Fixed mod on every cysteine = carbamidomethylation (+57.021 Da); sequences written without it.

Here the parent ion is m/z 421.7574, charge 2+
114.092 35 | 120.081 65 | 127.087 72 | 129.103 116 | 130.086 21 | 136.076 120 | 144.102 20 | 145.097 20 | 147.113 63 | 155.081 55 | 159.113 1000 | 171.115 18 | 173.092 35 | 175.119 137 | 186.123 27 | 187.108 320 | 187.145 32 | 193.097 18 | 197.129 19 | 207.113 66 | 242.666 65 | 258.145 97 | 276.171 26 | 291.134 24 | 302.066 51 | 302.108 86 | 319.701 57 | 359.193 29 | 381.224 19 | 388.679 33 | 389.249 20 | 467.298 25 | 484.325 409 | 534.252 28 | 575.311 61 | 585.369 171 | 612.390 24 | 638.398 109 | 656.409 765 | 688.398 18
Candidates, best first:
1. SVATPVLR | high, 95%
Elemental formula: C37H67N11O11 | Monoisotopic mass: 841.5022 Da | Protein: Amino acid permease (BSQ49_02995, A0A3S6QN09) | Position in protein: 540-547 | Organism: Liquorilactobacillus hordei | Order taken from the database: S1-V2, P5-L7
Assignments: 145.10 is int. AT-CO, 155.08 is int. AT-H2O, 159.11 is a2, 173.09 is int. AT, 175.12 is y1, 187.11 is b2, 197.13 is int. PV, 242.67 is y4(2+), 258.15 is b3, 319.70 is y6-H2O(2+), 359.19 is b4, 467.30 is y4-NH3, 484.33 is y4, 585.37 is y5, 638.40 is y6-H2O, 656.41 is y6

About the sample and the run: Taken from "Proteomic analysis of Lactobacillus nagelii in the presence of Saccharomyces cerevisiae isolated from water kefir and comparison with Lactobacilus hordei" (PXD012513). Peptides were generated by digestion with trypsin. Acquired on Q Exactive HF with HCD.